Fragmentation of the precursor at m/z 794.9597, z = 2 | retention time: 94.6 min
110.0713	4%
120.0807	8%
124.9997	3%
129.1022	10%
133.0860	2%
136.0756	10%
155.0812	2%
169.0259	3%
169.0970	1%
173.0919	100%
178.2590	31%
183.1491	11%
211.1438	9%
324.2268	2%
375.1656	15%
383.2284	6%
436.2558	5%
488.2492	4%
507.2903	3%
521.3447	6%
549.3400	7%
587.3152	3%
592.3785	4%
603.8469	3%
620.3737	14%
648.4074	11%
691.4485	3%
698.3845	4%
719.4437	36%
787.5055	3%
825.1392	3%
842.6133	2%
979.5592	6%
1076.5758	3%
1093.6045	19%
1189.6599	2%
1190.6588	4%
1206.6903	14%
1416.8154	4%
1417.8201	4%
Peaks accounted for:
136.0756 immonium Y
155.0812 y2-H2O
169.0970 b2
173.0919 y2
183.1491 int PL-CO
211.1438 int PL
324.2268 int PLI
375.1656 int PYN
383.2284 y4
436.2558 int PAGPL
488.2492 int PYNL
507.2903 b6
549.3400 int PAGPLI
592.3785 a7
620.3737 b7
691.4485 a8
698.3845 int PYNLPL
719.4437 b8
979.5592 b10
1076.5758 b11-NH3
1093.6045 b11
1189.6599 b12-NH3
1206.6903 b12
1416.8154 b14
1417.8201 b14 13C
Peptide: APAGPLIVPYNLPLPG
Probability correct: 0.99
Other possibilities: -
Modified residues: none
Calculated monoisotopic mass: 1587.9025 Da
Error: +1.5 ppm
Share of listed intensity explained: 75%
Bonds covered: 8 of 15
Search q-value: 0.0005
Protein: Galectin-3 (LGALS3, P17931)
Residues the ladder does not order: A1-P2, A3-L6, P9-Y10, P13-L14, P15-G16

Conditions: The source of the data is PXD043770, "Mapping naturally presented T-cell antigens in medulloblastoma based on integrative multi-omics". The origin of the sample is Homo sapiens. Immunopeptidomics atlas of medulloblastoma: HLA class I and class II peptides were immunoprecipitated from tumors of patients and sequenced by LC-MS/MS to find tumor-associated antigens, compared against a benign immunopeptidome database and integrated with transcriptomic and epigenetic data. Each tumor gives HLA class I and, for some, class II eluates, often with repeated injections. The sample: material: brain tumor tissue; clinical group: medulloblastoma; extract: HLA class II immunoprecipitation (Tü39 and L243). Prep note: protease digestion skipped. The measurements used Orbitrap Fusion Lumos as the mass spectrometer and HCD for fragmentation.